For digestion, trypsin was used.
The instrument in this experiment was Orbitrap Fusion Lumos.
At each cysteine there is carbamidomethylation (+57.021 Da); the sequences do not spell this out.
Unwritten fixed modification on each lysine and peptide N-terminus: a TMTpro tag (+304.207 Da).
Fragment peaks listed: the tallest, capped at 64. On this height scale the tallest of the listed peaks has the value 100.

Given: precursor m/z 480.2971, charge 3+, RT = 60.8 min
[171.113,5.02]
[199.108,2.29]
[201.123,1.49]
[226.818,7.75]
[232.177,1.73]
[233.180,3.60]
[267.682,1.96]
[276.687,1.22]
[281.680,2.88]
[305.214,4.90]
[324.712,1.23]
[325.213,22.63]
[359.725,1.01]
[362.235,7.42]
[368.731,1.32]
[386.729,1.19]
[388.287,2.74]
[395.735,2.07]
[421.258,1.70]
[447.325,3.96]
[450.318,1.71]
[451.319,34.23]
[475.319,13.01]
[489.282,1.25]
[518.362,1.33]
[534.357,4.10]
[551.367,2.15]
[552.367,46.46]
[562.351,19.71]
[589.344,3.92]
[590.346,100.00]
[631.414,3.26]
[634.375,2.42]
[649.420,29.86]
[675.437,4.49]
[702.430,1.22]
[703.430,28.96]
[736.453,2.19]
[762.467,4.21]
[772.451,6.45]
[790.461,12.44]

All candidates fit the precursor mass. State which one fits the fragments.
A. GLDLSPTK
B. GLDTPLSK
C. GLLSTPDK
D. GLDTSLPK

A, GLDLSPTK. In terms of matched b and y ions, the counts are 12 for A, 4 for B, 4 for C and 4 for D.

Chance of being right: 0.99
Labelled peaks:
451.319  y1+ +K
552.367  y2+ +T
276.687  y2++
649.420  y3+ +P
325.213  y3++
736.453  y4+ +S
368.731  y4++
362.235  b1+ +G
475.319  b2+ +L
590.346  b3+ +D
703.430  b4+ +L
790.461  b5+ +S
534.357  y2-H2O+
267.682  y2-H2O++
631.414  y3-H2O+
359.725  y4-H2O++
772.451  b5-H2O+
447.325  a2+
562.351  a3+
675.437  a4+
762.467  a5+
171.113  internal-PT-CO
199.108  internal-PT
201.123  internal-LS
305.214  cleaved tag